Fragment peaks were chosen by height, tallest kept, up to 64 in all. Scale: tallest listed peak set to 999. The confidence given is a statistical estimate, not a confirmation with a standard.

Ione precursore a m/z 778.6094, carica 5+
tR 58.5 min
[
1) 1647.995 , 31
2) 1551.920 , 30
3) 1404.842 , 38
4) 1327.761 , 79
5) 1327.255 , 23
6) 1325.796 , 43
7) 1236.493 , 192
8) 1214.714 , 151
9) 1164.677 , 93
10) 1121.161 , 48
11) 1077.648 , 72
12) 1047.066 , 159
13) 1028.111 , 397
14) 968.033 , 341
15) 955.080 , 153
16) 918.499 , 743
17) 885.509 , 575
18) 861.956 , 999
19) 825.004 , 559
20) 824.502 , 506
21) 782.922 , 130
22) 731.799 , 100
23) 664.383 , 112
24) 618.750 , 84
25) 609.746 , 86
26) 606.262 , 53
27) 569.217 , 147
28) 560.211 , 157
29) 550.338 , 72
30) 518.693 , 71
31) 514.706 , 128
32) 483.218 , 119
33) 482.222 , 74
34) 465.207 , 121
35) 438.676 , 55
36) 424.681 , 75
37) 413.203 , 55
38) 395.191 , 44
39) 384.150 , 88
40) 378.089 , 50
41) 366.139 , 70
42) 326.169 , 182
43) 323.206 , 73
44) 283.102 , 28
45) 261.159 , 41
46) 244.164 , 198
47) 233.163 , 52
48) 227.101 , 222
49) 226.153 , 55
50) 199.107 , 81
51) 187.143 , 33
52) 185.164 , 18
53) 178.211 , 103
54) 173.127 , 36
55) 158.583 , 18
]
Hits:
- C(cam)GC(cam)KPC(cam)IC(cam)TVPEVSSVFIFPPKPKDVLTITLTPK - 90%
PTMs: carbamidomethylation on C1, carbamidomethylation on C3, carbamidomethylation on C6 and carbamidomethylation on C8 | Formula: C175H286N42O49S4 | Intensity explained: 40% | Neutral mass: 3888.011 Da | Cleavage: one end was not made by the enzyme
Peak identities: 825.004 -> y15^2+ 13C, 824.502 -> y15^2+, 1028.111 -> y18^2+, 244.164 -> y2, 1236.493 -> b10, 326.169 -> int(VPE), 560.211 -> b9-H2O^2+, 569.217 -> b9^2+, 731.799 -> b12^2+, 1164.677 -> y21^2+, 609.746 -> b10-H2O^2+, 618.750 -> b10^2+, 323.206 -> int(PPK), 1077.648 -> y19^2+, 518.693 -> b8^2+, 226.153 -> y2-H2O, 413.203 -> int(PEVS), 438.676 -> b7^2+, 378.089 -> b3, 1121.161 -> y20^2+, 1325.796 -> y12, 1647.995 -> y15, 1327.255 -> y24^2+

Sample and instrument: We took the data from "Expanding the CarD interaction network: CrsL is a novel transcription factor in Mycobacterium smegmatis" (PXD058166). The sample was taken from Mycolicibacterium smegmatis. FLAG pull-downs were used to find interaction partners of the essential transcription factor CarD and of ApeB in Mycobacterium smegmatis. Eluates from CarD-FLAG, ApeB-FLAG and untagged wild-type strains were analysed at exponential and stationary growth phase, one run each. Sample conditions: material: cells; genotype: ApeB-FLAG; treatment: anhydrotetracycline induction; dose: 10 ng/mL anhydrotetracycline; time: stationary phase (24 h); medium: Middlebrook 7H9 with 0.2% glycerol and 0.05% Tween 80; extract: anti-FLAG immunoprecipitation eluate. Protein cleavage by trypsin. Note that the data were acquired on Orbitrap Fusion Lumos with HCD fragmentation.